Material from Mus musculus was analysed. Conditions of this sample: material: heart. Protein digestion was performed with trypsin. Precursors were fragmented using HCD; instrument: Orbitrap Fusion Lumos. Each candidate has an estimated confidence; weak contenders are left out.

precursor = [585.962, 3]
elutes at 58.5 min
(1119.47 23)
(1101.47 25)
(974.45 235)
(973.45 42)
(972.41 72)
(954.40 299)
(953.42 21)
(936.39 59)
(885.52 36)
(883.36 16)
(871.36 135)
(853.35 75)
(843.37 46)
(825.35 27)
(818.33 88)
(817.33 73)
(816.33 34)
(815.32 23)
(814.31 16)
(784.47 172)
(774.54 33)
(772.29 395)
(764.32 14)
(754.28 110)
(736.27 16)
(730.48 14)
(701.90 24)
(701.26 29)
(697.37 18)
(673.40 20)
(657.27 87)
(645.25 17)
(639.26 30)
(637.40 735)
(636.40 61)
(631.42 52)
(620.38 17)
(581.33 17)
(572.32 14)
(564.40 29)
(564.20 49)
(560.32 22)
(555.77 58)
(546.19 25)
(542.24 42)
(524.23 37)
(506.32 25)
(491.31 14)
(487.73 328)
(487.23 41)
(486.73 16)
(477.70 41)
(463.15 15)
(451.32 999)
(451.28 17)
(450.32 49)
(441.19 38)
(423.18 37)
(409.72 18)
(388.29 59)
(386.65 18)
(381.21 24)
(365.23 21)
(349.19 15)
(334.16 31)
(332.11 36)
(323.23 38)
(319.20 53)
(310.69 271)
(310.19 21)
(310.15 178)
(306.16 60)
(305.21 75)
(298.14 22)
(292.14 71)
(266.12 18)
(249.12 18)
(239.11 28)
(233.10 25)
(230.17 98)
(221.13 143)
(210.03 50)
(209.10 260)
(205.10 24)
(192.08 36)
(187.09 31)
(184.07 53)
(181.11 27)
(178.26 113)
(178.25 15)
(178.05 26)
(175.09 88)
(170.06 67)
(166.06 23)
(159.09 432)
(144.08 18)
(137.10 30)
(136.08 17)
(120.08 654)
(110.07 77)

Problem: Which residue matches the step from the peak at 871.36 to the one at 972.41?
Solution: The step is 101.05; threonine (T) has residue mass 101.05 and matches it.

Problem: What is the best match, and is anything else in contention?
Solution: AHTMTDDVTFWK(+304.21)
How sure: near certain, 99%
Lower-ranked matches: none

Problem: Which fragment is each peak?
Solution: imm H 110.07, imm F 120.08, imm W 159.09, a(2) 181.11, int(TM-CO) 205.10, b(2) 209.10, int(TF-CO) 221.13, int(TM) 233.10, int(HT) 239.11, int(TF) 249.12, b(3)-H2O 292.14, cleaved tag 305.21, int(FW-CO) 306.16, b(3) 310.15, y(2)-NH3++ 310.69, y(2)++ 319.20, int(TDD) 332.11, int(FW) 334.16, b(7)++ 386.65, b(4)-H2O 423.18, b(4) 441.19, y(1) 451.32, int(MTDD) 463.15, b(9)-H2O++ 477.70, b(5)-H2O 524.23, b(5) 542.24, y(2)-NH3 620.38, y(2) 637.40, b(6)-H2O 639.26, b(6) 657.27, b(7)-H2O 754.28, b(7) 772.29, y(3) 784.47, a(8) 843.37, b(8)-H2O 853.35, b(8) 871.36, y(4) 885.52, b(9)-H2O 954.40, b(9) 972.41, b(10)-H2O 1101.47, b(10) 1119.47

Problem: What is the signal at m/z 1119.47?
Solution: m/z 1119.47, ion b(10), the first 10 residues (AHTMTDDVTF), charge 1+.

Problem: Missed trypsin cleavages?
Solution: Zero missed sites.

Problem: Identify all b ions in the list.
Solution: b2, b3, b4, b5, b6, b7, b8, b9 and b10.

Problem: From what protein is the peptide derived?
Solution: Clathrin heavy chain 1 (Cltc, Q68FD5), residues 101 to 112 (shared; other genes: 1).